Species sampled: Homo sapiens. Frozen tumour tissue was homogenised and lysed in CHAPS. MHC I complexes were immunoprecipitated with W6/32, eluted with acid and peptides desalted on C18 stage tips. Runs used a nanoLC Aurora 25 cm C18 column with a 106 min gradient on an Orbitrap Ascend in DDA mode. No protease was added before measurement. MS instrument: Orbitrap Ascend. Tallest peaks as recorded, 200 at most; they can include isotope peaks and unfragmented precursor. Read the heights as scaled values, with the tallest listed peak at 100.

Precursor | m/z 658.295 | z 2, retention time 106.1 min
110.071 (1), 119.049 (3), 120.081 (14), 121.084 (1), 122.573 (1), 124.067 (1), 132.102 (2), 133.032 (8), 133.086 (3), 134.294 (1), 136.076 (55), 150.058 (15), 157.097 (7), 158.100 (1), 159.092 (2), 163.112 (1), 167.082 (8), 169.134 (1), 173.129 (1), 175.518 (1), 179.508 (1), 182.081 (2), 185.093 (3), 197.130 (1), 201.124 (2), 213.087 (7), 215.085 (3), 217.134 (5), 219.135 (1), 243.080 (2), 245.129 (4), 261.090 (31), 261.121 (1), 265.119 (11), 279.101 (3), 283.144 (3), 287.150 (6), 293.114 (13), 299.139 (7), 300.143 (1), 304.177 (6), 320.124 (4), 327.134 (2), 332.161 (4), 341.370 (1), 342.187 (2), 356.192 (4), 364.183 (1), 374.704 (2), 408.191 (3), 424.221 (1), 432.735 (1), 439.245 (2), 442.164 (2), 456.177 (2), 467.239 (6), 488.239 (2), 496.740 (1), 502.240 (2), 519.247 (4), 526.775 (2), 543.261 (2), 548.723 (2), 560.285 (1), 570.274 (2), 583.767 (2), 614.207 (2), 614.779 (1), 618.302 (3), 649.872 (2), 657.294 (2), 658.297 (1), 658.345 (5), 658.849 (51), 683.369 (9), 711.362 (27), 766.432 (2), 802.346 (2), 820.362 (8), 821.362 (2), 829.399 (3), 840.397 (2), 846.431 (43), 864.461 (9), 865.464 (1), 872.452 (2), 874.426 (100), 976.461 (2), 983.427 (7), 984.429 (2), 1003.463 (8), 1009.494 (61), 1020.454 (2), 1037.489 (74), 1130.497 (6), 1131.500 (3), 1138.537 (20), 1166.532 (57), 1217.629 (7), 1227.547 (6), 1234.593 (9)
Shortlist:
- FRYPFYYEM - 0.99
Formula: C66H82N12O15S | Theoretical neutral mass: 1314.5743 Da | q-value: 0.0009 | Observed mass: 1314.575 Da | Order not fixed by the main ion series: F1-R2, P4-F5
Assignments: 874.426 (b6) | 1037.489 (b7) | 1009.494 (a7) | 1166.532 (b8) | 136.076 (Y immonium) | 846.431 (a6) | 261.090 (y2-H2O) | 711.362 (b5) | 1138.537 (a8) | 150.058 (y1) | 120.081 (F immonium) | 293.114 (YE internal) | 265.119 (YE-CO internal) | 683.369 (a5) | 299.139 (YY-CO internal) | 287.150 (b2-NH3) | 304.177 (b2) | 467.239 (b3) | 217.134 (PF-CO internal) | 519.247 (b7^2) | 245.129 (PF internal) | 408.191 (YPF internal) | 279.101 (y2) | 442.164 (y3) | 1020.454 (b7-NH3) | 583.767 (b8^2) | 327.134 (YY internal) | 456.177 (YYE internal) | 439.245 (a3) | 658.297 (precursor^2) | 121.084 (F immonium 13C) | 300.143 (YY-CO internal 13C)